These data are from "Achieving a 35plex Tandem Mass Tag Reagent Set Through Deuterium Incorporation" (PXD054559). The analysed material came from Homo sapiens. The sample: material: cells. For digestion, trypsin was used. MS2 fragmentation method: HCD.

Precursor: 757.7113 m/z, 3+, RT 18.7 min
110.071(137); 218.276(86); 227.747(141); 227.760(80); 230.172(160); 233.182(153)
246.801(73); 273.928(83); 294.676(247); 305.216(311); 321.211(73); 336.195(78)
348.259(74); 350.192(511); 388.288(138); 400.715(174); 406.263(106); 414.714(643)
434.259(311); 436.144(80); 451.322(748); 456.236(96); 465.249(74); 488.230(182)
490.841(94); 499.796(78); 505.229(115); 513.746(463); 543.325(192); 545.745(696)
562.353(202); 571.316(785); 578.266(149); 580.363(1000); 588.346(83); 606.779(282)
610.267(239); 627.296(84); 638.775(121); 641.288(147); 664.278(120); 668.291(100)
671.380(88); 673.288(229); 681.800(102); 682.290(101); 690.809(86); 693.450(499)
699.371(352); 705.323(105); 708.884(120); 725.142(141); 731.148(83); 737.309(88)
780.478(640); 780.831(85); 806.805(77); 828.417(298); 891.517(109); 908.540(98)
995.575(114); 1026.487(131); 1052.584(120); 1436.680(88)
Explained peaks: {"y1": 451.32, "y2": 580.36, "y3": 693.45, "y4": 780.48, "y5": 908.54, "y6": 995.58, "y7": 1052.58, "b1": 434.26, "b2": 571.32, "b3": 699.37, "b3++": 350.19, "b4": 828.42, "b4++": 414.71, "b5++": 488.23, "b6++": 545.75, "b7++": 610.27, "b8++": 638.78, "b9++": 682.29, "y2-H2O": 562.35, "y5-NH3": 891.52, "b6-CH4SO": 1026.49, "b9-H2O++": 673.29, "b10-H2O++": 737.31, "b11-H2O++": 780.83, "a1": 406.26, "a2": 543.33, "a3": 671.38, "immonium H": 110.07, "intact tag": 305.22}
Best candidate: (+304.21)-EHQEM(+15.99)DEGSQSLEK(+304.21) (confident, 99%)
PTMs: a TMTpro tag on the N-terminus, oxidation on M5 and a TMTpro tag on K14
Explained intensity: 68%
Cleavages seen: 13 of 13
Protein match: Protein ELYS (AHCTF1, Q8WYP5)
Position in protein: 1287-1300
Taxon: Homo sapiens
Order not fixed by the main ion series: none